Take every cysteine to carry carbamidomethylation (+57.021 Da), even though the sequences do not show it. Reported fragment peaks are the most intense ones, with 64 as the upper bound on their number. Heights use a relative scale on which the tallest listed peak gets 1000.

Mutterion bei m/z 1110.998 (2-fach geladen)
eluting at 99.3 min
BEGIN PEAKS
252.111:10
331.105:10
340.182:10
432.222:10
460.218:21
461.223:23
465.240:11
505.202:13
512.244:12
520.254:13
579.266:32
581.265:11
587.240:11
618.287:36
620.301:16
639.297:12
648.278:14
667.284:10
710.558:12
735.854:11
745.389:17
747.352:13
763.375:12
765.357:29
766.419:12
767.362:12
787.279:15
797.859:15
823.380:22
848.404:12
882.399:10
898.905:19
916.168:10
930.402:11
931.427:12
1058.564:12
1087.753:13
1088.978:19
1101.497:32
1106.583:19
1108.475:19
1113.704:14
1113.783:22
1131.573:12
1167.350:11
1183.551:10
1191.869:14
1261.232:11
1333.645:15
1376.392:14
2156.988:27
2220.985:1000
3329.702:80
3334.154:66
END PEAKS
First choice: GM[Oxidation]GVVSAFGDTADFSAISEDTK, fairly high
Monoisotopic mass: 2219.9892 Da
Bond coverage: 6 of 21
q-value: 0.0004
Peak identities:
- 2220.985: p
- 618.287: b7
- 579.266: y5
- 765.357: b8
- 460.218: b5
- 747.352: b8-H2O
- 763.375: y7
- 432.222: a5
- 1183.551: y11

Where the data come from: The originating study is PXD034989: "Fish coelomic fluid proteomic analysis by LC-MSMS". Digested with trypsin. Spectrometer: timsTOF Pro.